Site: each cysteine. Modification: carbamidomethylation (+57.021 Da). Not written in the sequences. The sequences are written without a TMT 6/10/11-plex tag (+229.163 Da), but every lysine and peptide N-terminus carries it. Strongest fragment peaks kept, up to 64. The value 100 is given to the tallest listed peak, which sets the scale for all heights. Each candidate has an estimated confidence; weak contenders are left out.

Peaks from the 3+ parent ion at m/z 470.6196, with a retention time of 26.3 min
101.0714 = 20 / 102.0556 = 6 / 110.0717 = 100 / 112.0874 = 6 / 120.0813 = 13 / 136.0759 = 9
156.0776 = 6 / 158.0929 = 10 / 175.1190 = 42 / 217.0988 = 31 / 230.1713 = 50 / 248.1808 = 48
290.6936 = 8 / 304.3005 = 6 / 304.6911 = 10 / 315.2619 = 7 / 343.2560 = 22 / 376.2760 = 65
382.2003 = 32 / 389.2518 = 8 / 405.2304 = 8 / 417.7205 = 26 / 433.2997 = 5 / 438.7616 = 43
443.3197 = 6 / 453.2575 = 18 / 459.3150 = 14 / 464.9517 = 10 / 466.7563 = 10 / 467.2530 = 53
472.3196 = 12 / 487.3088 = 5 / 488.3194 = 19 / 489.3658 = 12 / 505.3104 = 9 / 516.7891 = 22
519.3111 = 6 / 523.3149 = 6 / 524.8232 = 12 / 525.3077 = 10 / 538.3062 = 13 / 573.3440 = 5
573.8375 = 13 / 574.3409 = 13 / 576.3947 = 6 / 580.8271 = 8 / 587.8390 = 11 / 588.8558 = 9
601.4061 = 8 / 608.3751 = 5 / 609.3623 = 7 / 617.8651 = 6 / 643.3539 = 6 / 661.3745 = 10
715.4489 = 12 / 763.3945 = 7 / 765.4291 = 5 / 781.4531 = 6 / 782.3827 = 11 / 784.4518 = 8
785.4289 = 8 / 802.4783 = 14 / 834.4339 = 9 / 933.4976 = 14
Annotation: y1 +R (175.12), y3 +TL (389.25), y4 +V (488.32), y5 +I (601.41), y6 +N (715.45), y7 +S (802.48), b1 +I (343.26), b3 +QH (608.38), b3²⁺ (304.69), b5²⁺ +SN (405.23), y1-NH3 (158.09), b6-NH3²⁺ (453.26), b9-H2O²⁺ (609.36), a1 (315.26), a2 (443.32), Q immonium (101.07), H immonium (110.07), R-NH3 immonium (112.09), whole tag (230.17)
Assignment: IQHSNIVTLR - almost certain
Modifications: only the fixed ones
Molecular formula: C59[13C]4H109N18[15N]O17
Bonds covered: 7 of 9
Neutral mass: 1408.837 Da
Order not fixed by the main ion series: Q2-H3, T8-L9

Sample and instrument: Derived from Rattus norvegicus. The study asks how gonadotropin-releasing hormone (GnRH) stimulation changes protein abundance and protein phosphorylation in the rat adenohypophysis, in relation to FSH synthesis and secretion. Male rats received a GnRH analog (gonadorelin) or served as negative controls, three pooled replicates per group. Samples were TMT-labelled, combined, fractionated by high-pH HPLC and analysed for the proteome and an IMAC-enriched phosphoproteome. Digestion protease: trypsin. Fragmentation by HCD; spectra measured on Q Exactive HF.